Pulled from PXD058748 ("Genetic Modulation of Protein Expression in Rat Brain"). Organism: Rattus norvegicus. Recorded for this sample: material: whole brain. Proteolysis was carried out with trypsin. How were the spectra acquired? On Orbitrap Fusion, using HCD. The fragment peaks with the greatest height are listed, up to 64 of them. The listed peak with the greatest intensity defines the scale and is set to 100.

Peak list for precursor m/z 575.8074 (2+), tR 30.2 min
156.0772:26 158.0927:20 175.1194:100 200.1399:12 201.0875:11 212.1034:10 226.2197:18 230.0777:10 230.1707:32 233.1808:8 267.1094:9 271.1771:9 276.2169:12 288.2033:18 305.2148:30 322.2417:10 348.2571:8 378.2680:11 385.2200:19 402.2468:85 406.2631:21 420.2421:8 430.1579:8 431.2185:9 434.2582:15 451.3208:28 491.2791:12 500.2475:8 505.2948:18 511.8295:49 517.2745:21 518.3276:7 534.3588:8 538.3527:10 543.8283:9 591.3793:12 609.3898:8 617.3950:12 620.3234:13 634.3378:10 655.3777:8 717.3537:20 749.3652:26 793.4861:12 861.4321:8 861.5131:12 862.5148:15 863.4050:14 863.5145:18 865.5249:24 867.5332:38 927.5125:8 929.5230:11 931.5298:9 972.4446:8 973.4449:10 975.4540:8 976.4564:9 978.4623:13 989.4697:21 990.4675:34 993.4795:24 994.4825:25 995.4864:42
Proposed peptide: (tmtpro)-EAEDNLR
Est. probability: 50%
Also possible: (tmtpro)-EAEDNIR 50%
Leucine and isoleucine cannot be told apart here.
Marked peaks (best match):
mz,ion
175.1194,y1 +R
288.2033,y2 +L
402.2468,y3 +N
517.2745,y4 +D
717.3537,y6 +AE
434.2582,b1 +(tmtpro)-E
505.2948,b2 +A
634.3378,b3 +E
749.3652,b4 +D
863.4050,b5 +N
158.0927,y1-NH3
271.1771,y2-NH3
385.2200,y3-NH3
500.2475,y4-NH3
406.2631,a1
430.1579,int(AEDN)
305.2148,whole tag